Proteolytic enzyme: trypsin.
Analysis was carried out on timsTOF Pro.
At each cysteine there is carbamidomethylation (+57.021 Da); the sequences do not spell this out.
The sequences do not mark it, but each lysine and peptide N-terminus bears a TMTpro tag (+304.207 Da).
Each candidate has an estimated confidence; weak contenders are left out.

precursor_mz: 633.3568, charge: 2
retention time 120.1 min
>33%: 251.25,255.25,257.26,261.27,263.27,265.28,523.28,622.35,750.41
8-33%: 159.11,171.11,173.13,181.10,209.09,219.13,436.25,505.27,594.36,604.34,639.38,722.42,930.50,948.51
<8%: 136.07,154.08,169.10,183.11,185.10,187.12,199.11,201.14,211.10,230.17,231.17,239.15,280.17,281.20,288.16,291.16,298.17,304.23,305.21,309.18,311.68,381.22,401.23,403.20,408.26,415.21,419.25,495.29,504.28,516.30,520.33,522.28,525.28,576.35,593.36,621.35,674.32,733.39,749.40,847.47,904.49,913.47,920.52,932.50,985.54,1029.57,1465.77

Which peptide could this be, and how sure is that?
MSVQPTVSL
Estimated probability: 0.99

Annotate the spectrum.
m/z 219.13: y2+
m/z 288.16: int TVS
m/z 305.21: whole tag
m/z 408.26: a1+
m/z 419.25: y4+
m/z 436.25: b1+
m/z 495.29: a2+
m/z 505.27: b2-H2O+
m/z 516.30: y5+
m/z 523.28: b2+
m/z 594.36: a3+
m/z 604.34: b3-H2O+
m/z 622.35: b3+
m/z 722.42: a4+
m/z 733.39: b4-NH3+
m/z 750.41: b4+
m/z 847.47: b5+
m/z 920.52: a6+
m/z 930.50: b6-H2O+
m/z 948.51: b6+
m/z 1029.57: b7-H2O+

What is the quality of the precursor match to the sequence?
m/z (calc) = 633.3584; error = -2.5 ppm.

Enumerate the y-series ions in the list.
y2, y4 and y5.

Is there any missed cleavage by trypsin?
Zero missed sites.